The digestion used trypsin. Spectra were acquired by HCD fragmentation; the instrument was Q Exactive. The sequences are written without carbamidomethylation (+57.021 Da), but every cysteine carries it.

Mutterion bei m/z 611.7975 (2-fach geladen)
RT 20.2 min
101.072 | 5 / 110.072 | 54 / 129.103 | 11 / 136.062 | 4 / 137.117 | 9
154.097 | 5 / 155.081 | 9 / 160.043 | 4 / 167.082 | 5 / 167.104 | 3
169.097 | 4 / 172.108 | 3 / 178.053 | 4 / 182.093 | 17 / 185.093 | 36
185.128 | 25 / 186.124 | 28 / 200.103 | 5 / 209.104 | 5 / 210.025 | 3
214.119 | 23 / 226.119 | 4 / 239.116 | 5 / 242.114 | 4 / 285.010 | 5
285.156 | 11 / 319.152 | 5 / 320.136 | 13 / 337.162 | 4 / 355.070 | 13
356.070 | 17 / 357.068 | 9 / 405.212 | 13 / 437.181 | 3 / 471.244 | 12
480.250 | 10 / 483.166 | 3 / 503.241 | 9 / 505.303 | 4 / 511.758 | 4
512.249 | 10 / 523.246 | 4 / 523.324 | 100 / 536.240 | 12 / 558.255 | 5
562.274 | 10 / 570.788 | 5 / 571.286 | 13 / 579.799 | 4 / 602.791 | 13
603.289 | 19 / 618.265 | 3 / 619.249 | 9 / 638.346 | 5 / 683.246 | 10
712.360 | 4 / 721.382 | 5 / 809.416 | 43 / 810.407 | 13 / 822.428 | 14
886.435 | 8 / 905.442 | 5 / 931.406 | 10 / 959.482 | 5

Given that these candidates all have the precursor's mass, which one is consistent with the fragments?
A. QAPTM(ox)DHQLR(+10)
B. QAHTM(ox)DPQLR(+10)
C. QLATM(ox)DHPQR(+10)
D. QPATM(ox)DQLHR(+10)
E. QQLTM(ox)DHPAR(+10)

The answer is B. Series b and y, matched ions: 3 for A, 7 for B, 1 for C, 2 for D and 1 for E.

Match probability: 0.98
Marked peaks: 101.072 a1 | 110.072 imm(H) | 172.108 a2 | 182.093 b2-H2O | 185.128 y1 | 200.103 b2 | 209.104 internal AH | 226.119 internal PQ | 239.116 internal HT | 319.152 b3-H2O | 320.136 b3-NH3 | 337.162 b3 | 480.250 y8-CH4SO 2+ | 503.241 y8-H2O 2+ | 512.249 y8 2+ | 523.324 y4 | 579.799 precursor-CH4SO 2+ | 602.791 precursor-H2O 2+ | 603.289 precursor-NH3 2+ | 638.346 y5 | 683.246 b6-NH3 | 721.382 y6-CH4SO | 886.435 y7